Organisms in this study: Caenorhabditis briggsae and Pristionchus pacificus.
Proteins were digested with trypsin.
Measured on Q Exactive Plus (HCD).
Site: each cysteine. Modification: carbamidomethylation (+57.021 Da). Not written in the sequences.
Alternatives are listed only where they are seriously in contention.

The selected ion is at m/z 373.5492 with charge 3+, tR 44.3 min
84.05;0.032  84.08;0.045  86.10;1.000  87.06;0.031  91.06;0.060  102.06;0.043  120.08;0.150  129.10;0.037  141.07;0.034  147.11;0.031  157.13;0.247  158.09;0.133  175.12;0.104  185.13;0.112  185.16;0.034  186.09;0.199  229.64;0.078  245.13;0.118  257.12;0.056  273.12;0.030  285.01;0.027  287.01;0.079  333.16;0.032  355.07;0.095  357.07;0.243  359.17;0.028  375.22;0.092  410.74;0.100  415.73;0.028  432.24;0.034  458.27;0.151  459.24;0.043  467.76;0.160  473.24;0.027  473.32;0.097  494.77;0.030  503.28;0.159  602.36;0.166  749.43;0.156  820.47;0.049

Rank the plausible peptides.
LANAFEVAKR (0.99)

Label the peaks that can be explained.
y1: 175.12
y4: 473.32
y5: 602.36
y6: 749.43
y6++: 375.22
y7: 820.47
y7++: 410.74
y8++: 467.76
y9++: 503.28
b2: 185.13
y1-NH3: 158.09
y8-NH3++: 459.24
y9-NH3++: 494.77
a2: 157.13
internal AN: 186.09
internal ANA: 257.12
internal NAF: 333.16
E-H2O immonium: 84.05
K-NH3 immonium: 84.08
L/I immonium: 86.10
N immonium: 87.06
E immonium: 102.06
F immonium: 120.08